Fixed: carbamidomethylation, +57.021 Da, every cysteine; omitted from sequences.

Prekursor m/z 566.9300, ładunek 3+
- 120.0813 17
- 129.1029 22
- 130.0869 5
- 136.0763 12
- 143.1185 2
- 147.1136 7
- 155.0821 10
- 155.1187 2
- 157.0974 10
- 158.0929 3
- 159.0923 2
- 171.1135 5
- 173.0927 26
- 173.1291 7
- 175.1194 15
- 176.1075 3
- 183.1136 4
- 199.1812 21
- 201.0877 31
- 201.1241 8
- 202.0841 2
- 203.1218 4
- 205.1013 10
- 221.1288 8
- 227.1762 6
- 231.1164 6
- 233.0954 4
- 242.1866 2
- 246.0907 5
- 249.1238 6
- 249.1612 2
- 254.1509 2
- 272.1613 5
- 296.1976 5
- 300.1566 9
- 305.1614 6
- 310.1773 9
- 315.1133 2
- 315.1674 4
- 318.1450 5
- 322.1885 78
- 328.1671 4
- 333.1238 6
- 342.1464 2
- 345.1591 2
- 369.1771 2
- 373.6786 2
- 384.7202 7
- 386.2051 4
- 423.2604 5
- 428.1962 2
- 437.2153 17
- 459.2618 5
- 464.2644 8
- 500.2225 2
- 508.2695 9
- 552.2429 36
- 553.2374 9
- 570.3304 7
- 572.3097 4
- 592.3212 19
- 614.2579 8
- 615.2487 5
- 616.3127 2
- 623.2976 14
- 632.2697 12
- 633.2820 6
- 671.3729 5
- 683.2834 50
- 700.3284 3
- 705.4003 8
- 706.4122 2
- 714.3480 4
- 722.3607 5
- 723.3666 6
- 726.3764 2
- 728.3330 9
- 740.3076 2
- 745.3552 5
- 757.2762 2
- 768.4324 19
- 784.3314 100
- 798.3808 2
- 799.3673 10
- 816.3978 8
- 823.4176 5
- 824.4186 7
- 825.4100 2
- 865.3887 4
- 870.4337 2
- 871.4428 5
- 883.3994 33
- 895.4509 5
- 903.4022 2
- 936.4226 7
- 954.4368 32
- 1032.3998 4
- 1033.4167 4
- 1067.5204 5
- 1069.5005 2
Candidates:
* AEVMNSLAVTMDDFR (90%)
Chemical formula: C71H115N19O25S2
Explained intensity: 64%
Bond coverage: 11 of 14
Order not shown by the fragments: A1-E2, M4-S6
Peaks accounted for:
175.1194  y1 +R
322.1885  y2 +F
437.2153  y3 +D
552.2429  y4 +D
683.2834  y5 +M
342.1464  y5 2+
784.3314  y6 +T
883.3994  y7 +V
954.4368  y8 +A
1067.5204  y9 +L
700.3284  y12 2+ +MNS
201.0877  b2 +AE
300.1566  b3 +V
632.2697  b6 +MNS
745.3552  b7 +L
816.3978  b8 +A
158.0929  y1-NH3
305.1614  y2-NH3
865.3887  y7-H2O
936.4226  y8-H2O
614.2579  b6-H2O
615.2487  b6-NH3
728.3330  b7-NH3
798.3808  b8-H2O
799.3673  b8-NH3
173.0927  a2
272.1613  a3
143.1185  internal AV-CO
171.1135  internal AV
173.1291  internal SL-CO
183.1136  internal SL-H2O
201.1241  internal SL
202.0841  internal NS
203.1218  internal VM-CO
205.1013  internal TM-CO
231.1164  internal VM
233.0954  internal TM
246.0907  internal MN
315.1133  internal MNS-H2O
315.1674  internal NSL
333.1238  internal MNS
345.1591  internal VMN
386.2051  internal NSLA
120.0813  F immonium

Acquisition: Organism: Homo sapiens. Precursor fragmentation: HCD.